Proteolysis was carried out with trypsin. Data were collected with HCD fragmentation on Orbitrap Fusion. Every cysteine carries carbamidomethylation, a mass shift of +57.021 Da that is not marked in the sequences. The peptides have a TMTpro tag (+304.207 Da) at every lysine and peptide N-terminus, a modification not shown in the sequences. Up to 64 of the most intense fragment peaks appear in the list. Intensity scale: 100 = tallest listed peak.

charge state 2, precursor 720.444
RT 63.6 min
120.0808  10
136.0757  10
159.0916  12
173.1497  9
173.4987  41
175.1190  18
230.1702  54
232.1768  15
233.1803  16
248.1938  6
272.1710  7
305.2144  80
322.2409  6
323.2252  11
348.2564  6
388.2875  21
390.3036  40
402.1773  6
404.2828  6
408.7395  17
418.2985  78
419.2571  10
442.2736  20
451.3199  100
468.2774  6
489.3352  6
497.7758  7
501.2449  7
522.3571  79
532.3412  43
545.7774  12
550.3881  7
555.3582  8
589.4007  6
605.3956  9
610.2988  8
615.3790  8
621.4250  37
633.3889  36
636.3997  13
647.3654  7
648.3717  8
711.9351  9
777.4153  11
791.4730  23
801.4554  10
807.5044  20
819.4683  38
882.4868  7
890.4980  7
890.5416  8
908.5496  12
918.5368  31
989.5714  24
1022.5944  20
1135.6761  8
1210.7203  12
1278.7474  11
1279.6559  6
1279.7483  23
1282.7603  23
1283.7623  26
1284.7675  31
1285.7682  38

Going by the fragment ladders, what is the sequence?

The 2+ precursor at m/z 720.444 corresponds to a neutral mass of 1438.873 Da.

y series, read from the C-terminus, beginning at water plus a proton (19.018):
y1 451.3199: +432.3021 = K(+304.21)
y2 522.3571: +71.0372 = A
y3 621.4250: +99.0679 = V
y4 807.5044: +186.0794 = W
y5 908.5496: +101.0452 = T
y6 1022.5944: +114.0448 = N
Subtracting the last y ion from MH+: 417.29 = L/I with the terminal +304.21

b-ion ladder, read starting at the N-terminus, from a single proton (1.007):
b1 418.2985: +417.2912 = L/I with the terminal +304.21
b2 532.3412: +114.0427 = N
b3 633.3889: +101.0477 = T
b4 819.4683: +186.0794 = W
b5 918.5368: +99.0685 = V
b6 989.5714: +71.0346 = A
From the final b ion to the full peptide (MH+, water subtracted): 432.30 = K(+304.21)

The peptide that matches is INTWVAK, with a calculated mass of 1438.879 Da. Caveat: nothing in these steps tells L from I.

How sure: 99%
Assigned peaks: 451.3199 -> y1, 305.2144 -> tag ion, 522.3571 -> y2, 418.2985 -> b1, 532.3412 -> b2, 390.3036 -> a1, 819.4683 -> b4, 621.4250 -> y3, 633.3889 -> b3, 918.5368 -> b5, 989.5714 -> b6, 791.4730 -> a4, 807.5044 -> y4, 1022.5944 -> y6, 159.0916 -> W immonium, 908.5496 -> y5, 801.4554 -> b4-H2O, 711.9351 -> p-NH3++, 605.3956 -> a3, 615.3790 -> b3-H2O, 890.5416 -> y5-H2O, 501.2449 -> NTWV internal, 402.1773 -> NTW internal